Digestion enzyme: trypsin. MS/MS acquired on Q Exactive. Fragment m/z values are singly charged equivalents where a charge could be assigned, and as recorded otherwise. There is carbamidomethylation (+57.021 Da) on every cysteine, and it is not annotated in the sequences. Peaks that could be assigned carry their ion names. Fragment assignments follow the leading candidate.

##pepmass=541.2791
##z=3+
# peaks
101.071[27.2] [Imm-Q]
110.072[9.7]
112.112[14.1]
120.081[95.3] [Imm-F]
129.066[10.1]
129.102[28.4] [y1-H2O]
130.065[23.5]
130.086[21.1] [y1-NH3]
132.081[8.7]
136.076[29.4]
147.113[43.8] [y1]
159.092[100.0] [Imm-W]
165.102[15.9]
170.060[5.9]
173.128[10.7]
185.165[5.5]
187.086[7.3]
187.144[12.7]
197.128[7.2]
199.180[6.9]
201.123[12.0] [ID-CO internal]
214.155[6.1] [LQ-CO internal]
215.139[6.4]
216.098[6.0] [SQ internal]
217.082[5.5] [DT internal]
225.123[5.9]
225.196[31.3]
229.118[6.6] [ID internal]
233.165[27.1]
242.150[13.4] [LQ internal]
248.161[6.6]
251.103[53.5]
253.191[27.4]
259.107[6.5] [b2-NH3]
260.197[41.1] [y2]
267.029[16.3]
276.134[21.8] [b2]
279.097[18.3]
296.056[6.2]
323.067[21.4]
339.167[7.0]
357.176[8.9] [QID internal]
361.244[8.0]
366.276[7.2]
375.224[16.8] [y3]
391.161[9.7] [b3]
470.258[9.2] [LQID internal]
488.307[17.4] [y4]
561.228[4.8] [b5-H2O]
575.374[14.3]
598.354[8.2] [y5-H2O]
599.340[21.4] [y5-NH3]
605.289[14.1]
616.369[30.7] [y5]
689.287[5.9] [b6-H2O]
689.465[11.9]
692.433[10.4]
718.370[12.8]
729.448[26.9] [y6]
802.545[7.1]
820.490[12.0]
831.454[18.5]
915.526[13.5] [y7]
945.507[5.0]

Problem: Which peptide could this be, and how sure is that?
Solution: FQDTSQWLQIDLK
Certainty: 0.99